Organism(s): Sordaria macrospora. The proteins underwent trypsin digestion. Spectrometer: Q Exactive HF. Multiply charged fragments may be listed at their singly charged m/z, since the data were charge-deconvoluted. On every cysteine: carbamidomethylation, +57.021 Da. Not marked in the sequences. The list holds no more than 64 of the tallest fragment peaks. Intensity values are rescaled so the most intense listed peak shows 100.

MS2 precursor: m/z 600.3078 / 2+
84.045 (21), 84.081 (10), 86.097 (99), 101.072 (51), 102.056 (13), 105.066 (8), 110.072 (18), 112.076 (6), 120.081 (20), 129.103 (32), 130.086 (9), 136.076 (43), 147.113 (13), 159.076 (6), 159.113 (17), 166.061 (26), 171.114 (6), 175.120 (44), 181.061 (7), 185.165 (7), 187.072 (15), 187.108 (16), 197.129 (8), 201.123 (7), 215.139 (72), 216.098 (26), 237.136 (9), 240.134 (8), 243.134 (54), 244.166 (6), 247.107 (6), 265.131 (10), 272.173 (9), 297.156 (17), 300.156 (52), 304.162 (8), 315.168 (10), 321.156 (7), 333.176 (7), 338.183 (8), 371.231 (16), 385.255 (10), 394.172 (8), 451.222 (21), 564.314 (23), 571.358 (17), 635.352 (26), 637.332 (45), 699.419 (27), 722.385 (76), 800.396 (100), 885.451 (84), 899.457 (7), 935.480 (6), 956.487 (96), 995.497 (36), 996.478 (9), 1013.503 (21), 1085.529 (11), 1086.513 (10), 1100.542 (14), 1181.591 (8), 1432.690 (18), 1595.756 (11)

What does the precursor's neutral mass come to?
Using (m/z − 1.00728) × 2, the mass is 1198.601 Da.

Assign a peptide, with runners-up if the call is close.
VSQYSALFER [near certain, 99%]

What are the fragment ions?
175.12 -> y1 +R; 304.16 -> y2 +E; 564.31 -> y4 +LF; 635.35 -> y5 +A; 722.39 -> y6 +S; 885.45 -> y7 +Y; 1013.50 -> y8 +Q; 1100.54 -> y9 +S; 187.11 -> b2 +VS; 315.17 -> b3 +Q; 995.50 -> y8-H2O; 996.48 -> y8-NH3; 297.16 -> b3-H2O; 159.11 -> a2; 84.05 -> E-H2O immonium; 86.10 -> L/I immonium; 101.07 -> Q immonium; 102.06 -> E immonium; 120.08 -> F immonium; 136.08 -> Y immonium

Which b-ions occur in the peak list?
b2 and b3.

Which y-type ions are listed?
y1, y2, y4, y5, y6, y7, y8 and y9.

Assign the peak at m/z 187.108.
m/z 187.108: b2, the first 2 residues (VS), charge 1+.

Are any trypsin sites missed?
Zero missed sites.